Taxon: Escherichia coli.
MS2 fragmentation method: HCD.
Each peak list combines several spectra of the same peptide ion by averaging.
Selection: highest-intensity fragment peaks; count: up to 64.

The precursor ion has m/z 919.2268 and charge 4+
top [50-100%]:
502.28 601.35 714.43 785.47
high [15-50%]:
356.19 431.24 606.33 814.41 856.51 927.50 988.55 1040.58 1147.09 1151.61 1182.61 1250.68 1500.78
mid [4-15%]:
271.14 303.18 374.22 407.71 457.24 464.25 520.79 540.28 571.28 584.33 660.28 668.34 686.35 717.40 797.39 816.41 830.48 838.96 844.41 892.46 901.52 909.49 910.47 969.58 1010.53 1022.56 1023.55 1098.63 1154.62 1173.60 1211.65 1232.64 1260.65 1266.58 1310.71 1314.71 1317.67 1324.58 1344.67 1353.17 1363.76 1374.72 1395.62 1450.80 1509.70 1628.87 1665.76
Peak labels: {"y2": 303.18, "y3": 431.24, "y4": 502.28, "y5": 601.35, "y6": 714.43, "y7": 785.47, "y8": 856.51, "y10": 1098.63, "y12": 1314.71, "y14": 1500.78, "y15": 1628.87, "y18++": 1010.53, "y21++": 1147.09, "y22++": 1182.61, "y24++": 1260.65, "y25++": 1317.67, "b3": 356.19, "b4": 457.24, "b6": 686.35, "b7": 814.41, "b8": 927.50, "b9": 1040.58, "b10": 1154.62, "b11": 1211.65, "b12": 1310.71, "b25++": 1353.17, "y22-H2O++": 1173.60, "b5-H2O": 540.28, "b6-H2O": 668.34, "b7-NH3": 797.39, "b8-H2O": 909.49, "b8-NH3": 910.47, "b9-H2O": 1022.56, "b9-NH3": 1023.55, "internal-NGV": 271.14}
Leading candidate: NQLTTQQLINGVAGTDFMLKGETDELAALVAQQR
Certainty: 0.99
Competing matches: n/a
PTMs: none; Formula: C157H261N45O54S; Monoisotopic mass: 3672.8781 Da; Share of listed intensity explained: 71%; Bond coverage: 23 of 33; Source protein: Periplasmic chaperone PpiD (ppiD, P0ADY1); Position in protein: 158-191